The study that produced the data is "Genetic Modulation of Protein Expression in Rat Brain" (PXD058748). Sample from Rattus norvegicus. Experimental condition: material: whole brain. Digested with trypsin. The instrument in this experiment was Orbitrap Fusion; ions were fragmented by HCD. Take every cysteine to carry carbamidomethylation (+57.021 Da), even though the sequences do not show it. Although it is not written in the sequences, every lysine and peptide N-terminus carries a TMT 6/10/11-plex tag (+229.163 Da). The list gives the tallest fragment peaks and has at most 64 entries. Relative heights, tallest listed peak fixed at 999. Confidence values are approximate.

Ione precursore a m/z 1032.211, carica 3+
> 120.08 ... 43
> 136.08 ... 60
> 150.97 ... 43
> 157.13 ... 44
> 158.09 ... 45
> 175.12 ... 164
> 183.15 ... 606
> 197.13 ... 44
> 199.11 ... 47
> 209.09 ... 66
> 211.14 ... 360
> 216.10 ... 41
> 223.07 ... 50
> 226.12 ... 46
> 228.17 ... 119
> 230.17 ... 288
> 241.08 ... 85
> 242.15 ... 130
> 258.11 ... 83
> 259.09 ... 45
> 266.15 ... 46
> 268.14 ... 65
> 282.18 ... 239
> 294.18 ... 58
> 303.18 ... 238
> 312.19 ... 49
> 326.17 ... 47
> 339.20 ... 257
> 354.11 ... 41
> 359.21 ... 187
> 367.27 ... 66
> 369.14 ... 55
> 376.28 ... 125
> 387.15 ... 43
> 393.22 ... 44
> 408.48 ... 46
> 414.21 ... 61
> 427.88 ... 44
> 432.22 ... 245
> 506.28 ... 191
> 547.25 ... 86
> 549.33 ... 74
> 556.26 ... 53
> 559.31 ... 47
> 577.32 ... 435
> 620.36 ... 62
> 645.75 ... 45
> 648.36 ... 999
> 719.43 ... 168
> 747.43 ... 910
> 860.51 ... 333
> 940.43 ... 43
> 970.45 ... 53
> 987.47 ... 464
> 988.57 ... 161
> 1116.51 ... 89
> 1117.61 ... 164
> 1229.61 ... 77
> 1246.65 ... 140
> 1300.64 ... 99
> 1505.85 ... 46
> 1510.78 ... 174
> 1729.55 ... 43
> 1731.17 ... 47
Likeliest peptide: EFAAVLQEEPLQPLALEPLTEDEQR [0.99]
PTMs: only the fixed ones | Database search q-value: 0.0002 | Source protein: GRB10 interacting GYF protein 1 (Gigyf1, A0ABK0LD97) | Organism: Rattus norvegicus | Measured neutral mass: 3093.611 Da
Assigned peaks:
120.08 → immonium F
158.09 → y1-NH3
175.12 → y1
183.15 → internal-PL-CO
211.14 → internal-PL
226.12 → internal-QP
230.17 → whole tag
241.08 → internal-EE-H2O
242.15 → internal-LQ
258.11 → internal-QE
259.09 → internal-EE
282.18 → internal-PLA
294.18 → internal-PLT-H2O
303.18 → y2
312.19 → internal-PLT
339.20 → internal-PLQ
359.21 → b1
369.14 → internal-QEE-H2O
387.15 → internal-QEE
414.21 → y3-H2O
432.22 → y3
506.28 → b2
547.25 → y4
549.33 → a3
556.26 → internal-PLTED
559.31 → b3-H2O
577.32 → b3
620.36 → a4
648.36 → b4
719.43 → a5
747.43 → b5
860.51 → b6
970.45 → y8-NH3
987.47 → y8
988.57 → b7
1116.51 → y9
1117.61 → b8
1229.61 → y10
1246.65 → b9
1300.64 → y11
1510.78 → y13